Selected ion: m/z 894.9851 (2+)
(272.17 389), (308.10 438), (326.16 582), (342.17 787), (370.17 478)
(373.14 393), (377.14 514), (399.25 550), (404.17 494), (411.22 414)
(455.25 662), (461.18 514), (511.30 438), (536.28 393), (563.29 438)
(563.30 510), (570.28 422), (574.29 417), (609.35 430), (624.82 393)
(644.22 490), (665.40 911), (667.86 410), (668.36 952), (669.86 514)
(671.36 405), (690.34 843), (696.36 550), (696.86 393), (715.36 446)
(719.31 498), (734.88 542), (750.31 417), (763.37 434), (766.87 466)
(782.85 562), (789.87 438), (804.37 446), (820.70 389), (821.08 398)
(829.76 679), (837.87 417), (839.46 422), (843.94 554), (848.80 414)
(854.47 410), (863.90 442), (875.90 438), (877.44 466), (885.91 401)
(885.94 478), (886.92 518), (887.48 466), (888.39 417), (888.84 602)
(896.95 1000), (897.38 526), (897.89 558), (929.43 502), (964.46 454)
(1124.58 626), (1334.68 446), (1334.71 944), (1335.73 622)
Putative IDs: none found
Observed mass: 1787.956 Da

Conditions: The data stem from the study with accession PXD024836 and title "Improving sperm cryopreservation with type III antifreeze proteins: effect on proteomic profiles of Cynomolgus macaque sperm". Recorded for this sample: organism: Macaca fascicularis; material: sperm. Protein cleavage by trypsin. Recorded on timsTOF Pro.